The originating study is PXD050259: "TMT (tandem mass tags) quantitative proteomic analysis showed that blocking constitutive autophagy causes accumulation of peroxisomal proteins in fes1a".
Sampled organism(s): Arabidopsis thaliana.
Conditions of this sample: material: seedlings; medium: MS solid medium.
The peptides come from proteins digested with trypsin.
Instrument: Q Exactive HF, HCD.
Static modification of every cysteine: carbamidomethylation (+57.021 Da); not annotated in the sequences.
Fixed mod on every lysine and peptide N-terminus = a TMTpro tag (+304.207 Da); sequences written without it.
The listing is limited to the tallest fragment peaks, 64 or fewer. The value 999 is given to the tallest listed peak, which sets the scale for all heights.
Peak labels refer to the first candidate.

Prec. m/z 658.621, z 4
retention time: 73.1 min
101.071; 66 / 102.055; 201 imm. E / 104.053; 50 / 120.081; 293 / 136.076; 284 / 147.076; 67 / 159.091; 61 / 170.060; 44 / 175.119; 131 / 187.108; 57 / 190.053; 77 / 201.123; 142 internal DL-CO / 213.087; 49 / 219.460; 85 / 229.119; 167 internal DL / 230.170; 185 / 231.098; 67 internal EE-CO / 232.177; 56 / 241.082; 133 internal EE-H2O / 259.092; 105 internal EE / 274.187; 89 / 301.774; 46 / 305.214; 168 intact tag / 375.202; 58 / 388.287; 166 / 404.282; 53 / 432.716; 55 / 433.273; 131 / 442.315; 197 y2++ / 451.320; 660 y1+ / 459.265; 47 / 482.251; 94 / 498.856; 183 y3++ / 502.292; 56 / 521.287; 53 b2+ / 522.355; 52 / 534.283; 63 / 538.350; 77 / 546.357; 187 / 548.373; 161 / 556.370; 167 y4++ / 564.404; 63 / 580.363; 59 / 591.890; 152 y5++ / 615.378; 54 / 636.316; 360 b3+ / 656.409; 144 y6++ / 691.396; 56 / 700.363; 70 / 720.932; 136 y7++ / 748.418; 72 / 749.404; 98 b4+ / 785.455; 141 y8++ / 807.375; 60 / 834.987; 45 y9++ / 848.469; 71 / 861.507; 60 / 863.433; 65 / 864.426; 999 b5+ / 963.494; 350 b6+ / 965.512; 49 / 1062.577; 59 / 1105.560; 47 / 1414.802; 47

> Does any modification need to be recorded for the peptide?
No, nothing to report.

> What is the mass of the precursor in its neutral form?
The m/z less the proton mass (1.00728), all multiplied by 4, is 2630.455 Da.

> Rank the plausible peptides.
SEDLDVVEEEADLKK, 99%

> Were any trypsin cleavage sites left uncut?
Count: 1. Location: after K14.